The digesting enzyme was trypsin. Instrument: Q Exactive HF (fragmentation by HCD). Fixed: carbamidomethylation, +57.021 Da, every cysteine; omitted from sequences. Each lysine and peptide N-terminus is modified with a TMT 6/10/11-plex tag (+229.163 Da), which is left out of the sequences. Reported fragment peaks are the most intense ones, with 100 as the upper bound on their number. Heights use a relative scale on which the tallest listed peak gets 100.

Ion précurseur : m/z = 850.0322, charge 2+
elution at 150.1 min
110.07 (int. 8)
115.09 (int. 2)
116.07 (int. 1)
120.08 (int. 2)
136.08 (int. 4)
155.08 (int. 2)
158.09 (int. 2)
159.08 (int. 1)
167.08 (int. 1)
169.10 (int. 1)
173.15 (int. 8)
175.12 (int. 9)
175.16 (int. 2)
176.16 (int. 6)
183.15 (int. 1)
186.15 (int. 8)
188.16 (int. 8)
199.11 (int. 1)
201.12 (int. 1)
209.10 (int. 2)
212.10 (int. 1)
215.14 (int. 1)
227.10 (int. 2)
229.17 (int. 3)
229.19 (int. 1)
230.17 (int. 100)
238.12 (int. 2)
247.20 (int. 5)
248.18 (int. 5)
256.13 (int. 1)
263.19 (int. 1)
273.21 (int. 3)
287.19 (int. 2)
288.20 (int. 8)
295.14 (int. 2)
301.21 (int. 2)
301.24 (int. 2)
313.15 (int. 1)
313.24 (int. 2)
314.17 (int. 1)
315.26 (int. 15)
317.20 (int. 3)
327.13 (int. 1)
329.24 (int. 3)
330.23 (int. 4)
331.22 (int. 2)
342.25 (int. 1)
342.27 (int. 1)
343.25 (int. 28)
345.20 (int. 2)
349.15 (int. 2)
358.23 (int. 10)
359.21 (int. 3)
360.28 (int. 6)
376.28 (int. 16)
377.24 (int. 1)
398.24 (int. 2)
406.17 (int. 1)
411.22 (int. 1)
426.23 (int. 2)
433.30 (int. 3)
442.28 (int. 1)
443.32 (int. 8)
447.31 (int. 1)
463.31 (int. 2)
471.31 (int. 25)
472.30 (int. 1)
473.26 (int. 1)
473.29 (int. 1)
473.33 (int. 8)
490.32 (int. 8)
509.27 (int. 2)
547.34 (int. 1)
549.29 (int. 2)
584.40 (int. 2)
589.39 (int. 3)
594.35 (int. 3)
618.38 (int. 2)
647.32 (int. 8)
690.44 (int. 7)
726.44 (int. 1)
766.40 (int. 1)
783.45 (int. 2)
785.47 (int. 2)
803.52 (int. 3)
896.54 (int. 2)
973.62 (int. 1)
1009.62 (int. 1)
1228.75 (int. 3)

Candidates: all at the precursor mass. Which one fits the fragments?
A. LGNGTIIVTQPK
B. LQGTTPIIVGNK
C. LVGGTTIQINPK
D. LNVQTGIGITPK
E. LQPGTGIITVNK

Answer: E
The matched b and y ions number 4 for A, 6 for B, 3 for C, 4 for D and 13 for E.

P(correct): 0.99
Assigned peaks: 230.17 (whole tag) | 238.12 (internal-PGT-H2O) | 256.13 (internal-PGT) | 313.15 (internal-PGTG) | 315.26 (a1) | 343.25 (b1) | 376.28 (y1) | 426.23 (internal-PGTGI) | 443.32 (a2) | 471.31 (b2) | 473.29 (y2-NH3) | 490.32 (y2) | 589.39 (y3) | 690.44 (y4) | 726.44 (b5) | 783.45 (b6) | 803.52 (y5) | 896.54 (b7) | 973.62 (y7) | 1009.62 (b8) | 1228.75 (y10)